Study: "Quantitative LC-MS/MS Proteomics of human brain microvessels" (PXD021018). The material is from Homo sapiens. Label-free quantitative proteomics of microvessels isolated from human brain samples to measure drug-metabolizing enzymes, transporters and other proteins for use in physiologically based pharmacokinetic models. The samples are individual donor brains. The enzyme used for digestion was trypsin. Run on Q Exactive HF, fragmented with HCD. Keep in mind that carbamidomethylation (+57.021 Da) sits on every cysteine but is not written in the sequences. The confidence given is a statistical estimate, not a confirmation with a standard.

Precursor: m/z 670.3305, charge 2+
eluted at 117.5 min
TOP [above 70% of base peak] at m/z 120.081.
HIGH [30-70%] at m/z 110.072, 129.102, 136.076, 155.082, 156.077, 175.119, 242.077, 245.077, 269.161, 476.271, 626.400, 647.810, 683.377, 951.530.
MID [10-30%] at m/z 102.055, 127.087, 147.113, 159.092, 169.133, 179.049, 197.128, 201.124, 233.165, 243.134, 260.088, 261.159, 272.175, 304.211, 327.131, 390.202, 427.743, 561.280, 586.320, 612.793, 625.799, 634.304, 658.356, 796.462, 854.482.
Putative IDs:
1. GSDEPPVFLEIH	0.99
PTMs: none
Matched intensity: 60%
Backbone bonds with an ion: 6 of 11
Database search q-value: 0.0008
Order not fixed by the main ion series: G1-D3, P6-V7, F8-E10
Matched peaks: y1 156.077, y2 269.161, y5 658.356, y7 854.482, y7++ 427.743, y8 951.530, y8++ 476.271, b3 260.088, b3-H2O 242.077, internal PV-CO 169.133, internal PV 197.128, internal FL-CO 233.165, internal LE 243.134, internal DE 245.077, internal FL 261.159, internal FLE 390.202, internal PVFLE 586.320, internal PPVFLE 683.377, E immonium 102.055, H immonium 110.072, F immonium 120.081